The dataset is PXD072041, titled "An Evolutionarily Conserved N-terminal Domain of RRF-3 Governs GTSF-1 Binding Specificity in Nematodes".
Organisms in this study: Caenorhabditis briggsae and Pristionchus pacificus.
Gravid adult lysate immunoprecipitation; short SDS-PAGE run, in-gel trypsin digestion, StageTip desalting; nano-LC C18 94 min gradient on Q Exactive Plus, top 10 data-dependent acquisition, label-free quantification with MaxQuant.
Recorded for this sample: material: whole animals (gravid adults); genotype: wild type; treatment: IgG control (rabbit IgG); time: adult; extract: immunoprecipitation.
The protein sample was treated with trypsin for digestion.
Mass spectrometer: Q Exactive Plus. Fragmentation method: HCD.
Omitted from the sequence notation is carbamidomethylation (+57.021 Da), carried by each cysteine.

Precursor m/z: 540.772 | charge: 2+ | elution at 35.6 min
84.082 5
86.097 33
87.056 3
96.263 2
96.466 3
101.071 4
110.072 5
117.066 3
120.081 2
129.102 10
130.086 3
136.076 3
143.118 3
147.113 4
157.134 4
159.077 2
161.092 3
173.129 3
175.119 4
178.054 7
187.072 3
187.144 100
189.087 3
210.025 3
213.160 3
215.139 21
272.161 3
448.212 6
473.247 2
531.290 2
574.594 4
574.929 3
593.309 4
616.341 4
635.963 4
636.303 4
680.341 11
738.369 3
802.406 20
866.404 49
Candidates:
1) TIGESGTLM[Oxidation]R (prob. 0.99)
Mods: oxidation on M9; Source protein: DNA ligase (WBGene00101452, A0A2A6BZ89); Protein positions: 1272-1281; Neutral mass: 1079.529 Da
Annotation:
m/z 187.144: a2
m/z 866.404: y8
m/z 86.097: imm L/I
m/z 215.139: b2
m/z 802.406: y8-CH4SO
m/z 680.341: y6
m/z 616.341: y6-CH4SO
m/z 175.119: y1
m/z 593.309: y5
m/z 272.161: b3
m/z 187.072: GE internal
m/z 159.077: GT internal